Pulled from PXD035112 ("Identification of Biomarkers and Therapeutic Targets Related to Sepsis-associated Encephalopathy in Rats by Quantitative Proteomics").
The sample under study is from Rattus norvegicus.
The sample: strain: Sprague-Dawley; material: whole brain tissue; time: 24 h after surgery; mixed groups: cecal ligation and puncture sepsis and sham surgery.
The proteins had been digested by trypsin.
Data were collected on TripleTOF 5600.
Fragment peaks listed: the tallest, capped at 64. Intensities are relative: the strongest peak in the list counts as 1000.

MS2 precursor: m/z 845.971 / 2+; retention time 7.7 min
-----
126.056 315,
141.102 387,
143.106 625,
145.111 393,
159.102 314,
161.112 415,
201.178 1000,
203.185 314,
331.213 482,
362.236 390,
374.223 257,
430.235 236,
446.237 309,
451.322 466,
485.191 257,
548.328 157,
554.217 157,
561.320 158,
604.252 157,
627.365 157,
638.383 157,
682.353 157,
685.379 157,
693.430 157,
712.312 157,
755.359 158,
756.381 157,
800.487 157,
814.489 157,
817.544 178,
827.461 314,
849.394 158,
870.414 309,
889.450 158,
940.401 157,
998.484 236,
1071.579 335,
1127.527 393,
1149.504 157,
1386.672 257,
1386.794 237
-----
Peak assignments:
- y1+, 451.32
- b1+, 362.24
- b5+, 756.38
- b6+, 870.41
- b7+, 998.48
- b8+, 1127.53
ID: [iTRAQ8plex]-GSSYGNQELK[iTRAQ8plex] - 99%
Modified residues: an iTRAQ 8-plex tag on the N-terminus and an iTRAQ 8-plex tag on K10 | Molecular formula: C59[13C]14H119N19[15N]2O24 | Theoretical neutral mass: 1689.9147 Da | Intensity explained: 17% | Cleavages seen: 6 of 9 | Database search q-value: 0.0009 | Protein's organism: Rattus norvegicus | Precursor neutral mass: 1689.927 Da | Order taken from the database: S2-G5